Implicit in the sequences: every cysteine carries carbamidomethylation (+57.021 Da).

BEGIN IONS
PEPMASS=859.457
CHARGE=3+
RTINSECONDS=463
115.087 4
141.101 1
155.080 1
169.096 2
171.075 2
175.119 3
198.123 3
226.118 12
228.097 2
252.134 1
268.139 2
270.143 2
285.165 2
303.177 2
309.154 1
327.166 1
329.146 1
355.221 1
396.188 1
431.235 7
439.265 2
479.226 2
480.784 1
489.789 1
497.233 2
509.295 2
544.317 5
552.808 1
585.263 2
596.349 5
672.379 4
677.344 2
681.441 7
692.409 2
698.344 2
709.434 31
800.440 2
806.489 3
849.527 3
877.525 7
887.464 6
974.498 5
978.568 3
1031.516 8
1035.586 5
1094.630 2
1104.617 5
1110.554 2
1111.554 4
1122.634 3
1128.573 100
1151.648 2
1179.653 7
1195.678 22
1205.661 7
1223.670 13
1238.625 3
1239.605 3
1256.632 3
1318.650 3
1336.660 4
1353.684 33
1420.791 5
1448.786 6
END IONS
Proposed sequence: QRPTLLPATGSTPQPGSSQQIQQR [85%]; RQPTLLPATGSTPQPGSSQQIQQR [15%]
The peaks leave doubt about the order of one residue pair.
Modified residues: none | Formula: C108H182N36O37 | Matched intensity: 93% | Bond coverage: 20 of 23 | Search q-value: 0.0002 | Neutral mass: 2575.349 Da
Annotated peaks, assuming the first: 141.101 [int PA-CO] | 155.080 [int PG] | 169.096 [int PA] | 175.119 [y1] | 198.123 [int PQ-CO] | 226.118 [int PQ] | 252.134 [int PAT-H2O] | 268.139 [b2-NH3] | 270.143 [int PAT] | 285.165 [b2] | 303.177 [y2] | 309.154 [int TPQ-H2O] | 327.166 [int TPQ] | 329.146 [int PGSS] | 355.221 [b6^2+] | 431.235 [y3] | 439.265 [b8^2+] | 480.784 [b9-H2O^2+] | 489.789 [b9^2+] | 509.295 [b10-H2O^2+] | 544.317 [y4] | 552.808 [b11-H2O^2+] | 585.263 [int PGSSQQ] | 596.349 [b5] | 672.379 [y5] | 677.344 [y12^2+] | 681.441 [a6] | 692.409 [b6-NH3] | 709.434 [b6] | 800.440 [y6] | 806.489 [b7] | 849.527 [a8] | 877.525 [b8] | 887.464 [y7] | 974.498 [y8] | 978.568 [b9] | 1031.516 [y9] | 1035.586 [b10] | 1094.630 [a11] | 1104.617 [b11-H2O] | 1110.554 [y10-H2O] | 1111.554 [y10-NH3] | 1122.634 [b11] | 1128.573 [y10] | 1195.678 [a12] | 1205.661 [b12-H2O] | 1223.670 [b12] | 1238.625 [y11-H2O] | 1239.605 [y11-NH3] | 1256.632 [y11] | 1336.660 [y12-NH3] | 1353.684 [y12] | 1420.791 [a14] | 1448.786 [b14]

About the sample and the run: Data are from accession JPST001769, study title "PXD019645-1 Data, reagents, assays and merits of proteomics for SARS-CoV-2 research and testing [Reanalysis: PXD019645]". The data also served to build spectral libraries for DIA and PRM assays of SARS-CoV-2 proteins. The digesting enzyme was trypsin. Instrument for these spectra: Orbitrap Fusion Lumos.